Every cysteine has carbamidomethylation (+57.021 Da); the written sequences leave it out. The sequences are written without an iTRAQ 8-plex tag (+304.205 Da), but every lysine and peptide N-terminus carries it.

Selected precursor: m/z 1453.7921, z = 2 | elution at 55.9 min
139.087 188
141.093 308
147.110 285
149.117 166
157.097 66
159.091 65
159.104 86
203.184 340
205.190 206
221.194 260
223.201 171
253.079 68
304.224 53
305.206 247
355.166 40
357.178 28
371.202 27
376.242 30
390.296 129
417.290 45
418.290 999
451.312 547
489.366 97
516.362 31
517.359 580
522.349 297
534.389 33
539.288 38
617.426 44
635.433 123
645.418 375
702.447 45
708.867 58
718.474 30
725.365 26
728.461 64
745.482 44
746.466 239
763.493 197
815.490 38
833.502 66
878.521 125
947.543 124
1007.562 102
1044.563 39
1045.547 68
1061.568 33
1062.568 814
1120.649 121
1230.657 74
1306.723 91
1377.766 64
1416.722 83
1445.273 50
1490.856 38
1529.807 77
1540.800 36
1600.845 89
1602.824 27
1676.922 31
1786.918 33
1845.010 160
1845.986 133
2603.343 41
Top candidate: LVQTSNDPAGELAWLEDQLAK (prob. 99%)
Modified residues: only the fixed ones
Formula: C115[13C]14H208N32[15N]2O41
Monoisotopic mass: 2905.5647 Da
Mass error: +1.7 ppm
Neutral mass: 2905.570 Da
Peptide ends: one end was not made by the enzyme
Order not shown by the fragments: P8-A9, G10-E11
Annotation:
  159.091 imm(W)
  357.178 int. DQL
  390.296 a1
  418.290 b1
  451.312 y1
  489.366 a2
  517.359 b2
  522.349 y2
  617.426 a3
  635.433 y3
  645.418 b3
  718.474 a4
  728.461 b4-18
  745.482 y4-18
  746.466 b4
  763.493 y4
  815.490 b5-18
  833.502 b5
  878.521 y5
  947.543 b6
  1007.562 y6
  1044.563 b7-18
  1045.547 b7-17
  1062.568 b7
  1120.649 y7
  1230.657 b9
  1306.723 y8
  1377.766 y9
  1416.722 b11
  1445.273 prec-17^2
  1490.856 y10
  1529.807 b12
  1600.845 b13
  1676.922 y12
  1786.918 b14
  1845.010 y14

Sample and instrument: The sample analysed here came from Penaeus vannamei. Experimental condition: material: hepatopancreas; treatment: white spot syndrome virus infection; time: 12 h post infection. Digestion was done with trypsin. MS used: Q Exactive HF.